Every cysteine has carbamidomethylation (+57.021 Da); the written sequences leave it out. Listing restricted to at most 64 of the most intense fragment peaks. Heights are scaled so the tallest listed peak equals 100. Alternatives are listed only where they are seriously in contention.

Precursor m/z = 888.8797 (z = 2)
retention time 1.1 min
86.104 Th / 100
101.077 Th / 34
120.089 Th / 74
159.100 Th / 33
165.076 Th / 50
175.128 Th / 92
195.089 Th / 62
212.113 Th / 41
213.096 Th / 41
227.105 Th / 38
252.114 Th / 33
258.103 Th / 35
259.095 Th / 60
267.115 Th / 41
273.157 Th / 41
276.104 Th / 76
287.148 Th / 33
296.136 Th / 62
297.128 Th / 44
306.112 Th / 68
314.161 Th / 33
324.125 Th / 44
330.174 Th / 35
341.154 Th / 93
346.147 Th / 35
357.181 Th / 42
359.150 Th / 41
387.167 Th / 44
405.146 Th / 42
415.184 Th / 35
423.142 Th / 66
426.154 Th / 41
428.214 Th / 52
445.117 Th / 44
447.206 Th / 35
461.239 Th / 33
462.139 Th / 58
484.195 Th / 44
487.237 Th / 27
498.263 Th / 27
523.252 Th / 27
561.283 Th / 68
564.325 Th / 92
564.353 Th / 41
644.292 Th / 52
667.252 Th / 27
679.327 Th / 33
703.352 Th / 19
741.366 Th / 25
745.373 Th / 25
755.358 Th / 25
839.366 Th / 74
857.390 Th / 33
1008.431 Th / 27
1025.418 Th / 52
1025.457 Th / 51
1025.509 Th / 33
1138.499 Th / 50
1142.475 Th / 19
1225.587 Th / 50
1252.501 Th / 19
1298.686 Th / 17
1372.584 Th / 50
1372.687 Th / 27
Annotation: 564.325 (y_4), 679.327 (y_5), 839.366 (y_6), 1025.457 (y_7), 1138.499 (y_8), 1225.587 (y_9), 1372.584 (y_10), 276.104 (b_2), 405.146 (b_3), 1008.431 (y_7-NH3), 561.283 (y_8-NH3^2+)
Candidate: M(+15.99)QEFSLWCDFIER 99%
Mods: oxidation on M1; Chemical formula: C79H113N19O24S2; Explained intensity: 21%; Source protein: Transaldolase (tal, P56108); Position in protein: 1-13; Order not fixed by the main ion series: M1-Q2, F10-R13

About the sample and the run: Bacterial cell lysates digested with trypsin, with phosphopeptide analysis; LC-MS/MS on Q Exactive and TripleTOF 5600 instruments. The sample: organism: Helicobacter pylori. The peptides result from digestion with trypsin.